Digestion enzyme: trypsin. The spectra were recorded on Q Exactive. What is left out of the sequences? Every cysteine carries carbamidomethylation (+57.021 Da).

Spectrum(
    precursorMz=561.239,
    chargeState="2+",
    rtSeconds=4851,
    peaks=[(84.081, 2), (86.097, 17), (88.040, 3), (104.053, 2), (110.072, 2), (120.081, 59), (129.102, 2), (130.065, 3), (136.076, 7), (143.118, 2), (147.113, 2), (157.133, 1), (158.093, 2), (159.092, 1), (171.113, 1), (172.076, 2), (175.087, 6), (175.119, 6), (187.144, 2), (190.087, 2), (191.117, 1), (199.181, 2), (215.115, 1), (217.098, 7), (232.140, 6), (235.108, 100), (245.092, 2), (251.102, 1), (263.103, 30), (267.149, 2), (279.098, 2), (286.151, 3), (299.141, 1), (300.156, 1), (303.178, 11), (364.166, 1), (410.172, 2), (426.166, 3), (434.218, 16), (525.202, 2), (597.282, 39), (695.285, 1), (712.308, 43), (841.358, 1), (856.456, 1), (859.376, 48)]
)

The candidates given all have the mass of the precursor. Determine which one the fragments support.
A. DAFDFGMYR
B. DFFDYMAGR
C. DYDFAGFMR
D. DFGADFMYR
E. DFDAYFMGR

Candidate B, DFFDYMAGR. b and y ions that find a matching peak: 1 for A, 11 for B, 2 for C, 3 for D and 4 for E.

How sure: secure
What each peak is:
a1 88.040
M immonium 104.053
F immonium 120.081
Y immonium 136.076
y1-NH3 158.093
y1 175.119
y2-NH3 215.115
y2 232.140
a2 235.108
b2-H2O 245.092
internal-DY-CO 251.102
b2 263.103
internal-DY 279.098
y3-NH3 286.151
y5(2+) 299.141
y3 303.178
b3 410.172
internal-FDY 426.166
y4 434.218
b4 525.202
y5 597.282
y6-NH3 695.285
y6 712.308
y7 859.376